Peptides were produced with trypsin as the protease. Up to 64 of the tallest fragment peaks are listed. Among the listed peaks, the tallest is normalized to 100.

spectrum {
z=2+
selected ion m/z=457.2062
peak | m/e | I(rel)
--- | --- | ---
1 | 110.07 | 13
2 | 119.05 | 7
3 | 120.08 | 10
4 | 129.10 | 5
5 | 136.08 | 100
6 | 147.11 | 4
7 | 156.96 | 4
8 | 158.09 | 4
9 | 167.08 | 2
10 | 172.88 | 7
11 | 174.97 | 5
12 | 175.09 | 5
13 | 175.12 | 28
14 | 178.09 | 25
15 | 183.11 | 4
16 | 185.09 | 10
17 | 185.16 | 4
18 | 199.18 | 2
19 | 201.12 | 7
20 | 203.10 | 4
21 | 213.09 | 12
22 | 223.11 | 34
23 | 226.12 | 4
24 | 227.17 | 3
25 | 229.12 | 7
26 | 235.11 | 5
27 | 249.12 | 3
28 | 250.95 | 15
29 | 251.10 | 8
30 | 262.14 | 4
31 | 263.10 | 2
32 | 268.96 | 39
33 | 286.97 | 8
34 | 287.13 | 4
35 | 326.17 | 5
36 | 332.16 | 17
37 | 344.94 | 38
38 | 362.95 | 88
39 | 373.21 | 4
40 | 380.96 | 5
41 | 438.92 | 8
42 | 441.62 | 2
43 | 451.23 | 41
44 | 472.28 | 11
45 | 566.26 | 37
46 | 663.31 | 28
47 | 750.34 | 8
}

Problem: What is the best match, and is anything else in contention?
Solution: YSPDFER 0.99

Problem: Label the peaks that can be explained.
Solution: immonium F at 120.08, immonium Y at 136.08, y1-NH3 at 158.09, int(SP-H2O) at 167.08, y1 at 175.12, int(SP) at 185.09, int(PD) at 213.09, a2 at 223.11, int(DF-CO) at 235.11, b2 at 251.10, int(DF) at 263.10, y2-NH3 at 287.13, y5++ at 332.16, y3 at 451.23, y4 at 566.26, y5 at 663.31, y6 at 750.34